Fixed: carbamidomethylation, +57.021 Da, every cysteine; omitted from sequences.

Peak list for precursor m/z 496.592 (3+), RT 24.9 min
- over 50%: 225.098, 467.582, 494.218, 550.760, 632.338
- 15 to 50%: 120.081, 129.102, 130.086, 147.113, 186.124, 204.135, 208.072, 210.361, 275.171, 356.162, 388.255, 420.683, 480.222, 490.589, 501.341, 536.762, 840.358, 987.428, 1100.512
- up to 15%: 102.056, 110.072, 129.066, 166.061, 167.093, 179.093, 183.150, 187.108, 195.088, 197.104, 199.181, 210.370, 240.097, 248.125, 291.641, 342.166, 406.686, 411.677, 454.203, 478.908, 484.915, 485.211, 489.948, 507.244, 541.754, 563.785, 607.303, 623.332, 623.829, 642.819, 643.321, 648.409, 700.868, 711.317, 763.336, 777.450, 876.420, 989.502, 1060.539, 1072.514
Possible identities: {"SHNRSEEFLIAGK": "99%"}
Modifications: none
Calculated mass: 1486.7528 Da
Bonds covered: 11 of 12
From protein: Metalloproteinase inhibitor 1 (TIMP1, P01033)
Protein's organism: Homo sapiens
Precursor neutral mass: 1486.754 Da
Order not fixed by the main ion series: N3-R4
Marked peaks:
m/z 102.056: E immonium
m/z 110.072: H immonium
m/z 120.081: F immonium
m/z 129.066: internal AG
m/z 129.102: y1-H2O
m/z 130.086: y1-NH3
m/z 147.113: y1
m/z 186.124: y2-H2O
m/z 187.108: y2-NH3
m/z 197.104: a2
m/z 204.135: y2
m/z 225.098: b2
m/z 248.125: b4++
m/z 275.171: y3
m/z 291.641: b5++
m/z 356.162: b6++
m/z 388.255: y4
m/z 411.677: b7-H2O++
m/z 420.683: b7++
m/z 467.582: y12+++
m/z 485.211: b8-H2O++
m/z 490.589: precursor-H2O+++
m/z 494.218: b8++
m/z 501.341: y5
m/z 541.754: b9-H2O++
m/z 550.760: b9++
m/z 607.303: b10++
m/z 623.332: y11-H2O++
m/z 623.829: y11-NH3++
m/z 632.338: y11++
m/z 642.819: b11++
m/z 643.321: b11++ 13C
m/z 648.409: y6
m/z 700.868: y12++
m/z 711.317: b6
m/z 777.450: y7
m/z 840.358: b7
m/z 987.428: b8
m/z 1072.514: a9
m/z 1100.512: b9

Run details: The sample analysed here came from Homo sapiens. Peptides were produced with trypsin as the protease. Frag. method: HCD.